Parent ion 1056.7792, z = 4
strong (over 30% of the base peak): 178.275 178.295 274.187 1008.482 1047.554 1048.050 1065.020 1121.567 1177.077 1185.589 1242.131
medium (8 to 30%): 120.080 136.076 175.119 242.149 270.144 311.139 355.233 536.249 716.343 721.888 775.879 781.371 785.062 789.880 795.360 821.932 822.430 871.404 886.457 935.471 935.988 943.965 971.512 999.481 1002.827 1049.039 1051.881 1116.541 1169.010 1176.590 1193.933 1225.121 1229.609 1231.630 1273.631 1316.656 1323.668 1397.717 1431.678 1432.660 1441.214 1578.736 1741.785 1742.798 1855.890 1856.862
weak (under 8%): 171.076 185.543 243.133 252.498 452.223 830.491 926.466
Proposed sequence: TSVYVSHINDLSDFYIQLIEDEAEINNLSERLNDVR - probable
Elemental formula: C184H287N49O65
Mass error: +5.2 ppm
Explained intensity: 65%
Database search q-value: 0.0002
Protein match: Tudor domain-containing protein 6 (Tdrd6, P61407)
Residues: 1313-1348
Organism: Mus musculus
Observed mass: 4223.088 Da
Order not fixed by the main ion series: T1-D10, A23-E24, I25-D34
Interpreted peaks:
175.12  y1
274.19  y2
721.89  y12²⁺
821.93  y14²⁺
886.46  y15²⁺
943.97  y16²⁺
1008.48  y17²⁺
1065.02  y18²⁺
1121.57  y19²⁺
1185.59  y20²⁺
1242.13  y21²⁺
1323.67  y22²⁺
1116.54  b10
1229.61  b11
1316.66  b12
1431.68  b13
716.34  b13²⁺
1578.74  b14
789.88  b14²⁺
1741.79  b15
871.40  b15²⁺
999.48  y17-H2O²⁺
1176.59  y20-H2O²⁺
1177.08  y20-NH3²⁺
171.08  b2-H2O
270.14  b3-H2O
781.37  b14-NH3²⁺
242.15  internal-IQ
243.13  internal-IE
311.14  internal-FY
355.23  internal-IQL
452.22  internal-SHIN
120.08  imm. F
136.08  imm. Y
1742.80  b15 isotope

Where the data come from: Sample from Mus musculus. Sample conditions: material: chromatoid body from testis; genotype: control (Smg6 floxed, Ngn3-Cre negative); extract: DDX4 immunoprecipitation (chromatoid body isolation). Enzyme used for proteolysis: trypsin. Instrument: LTQ Orbitrap Elite; fragmentation: HCD.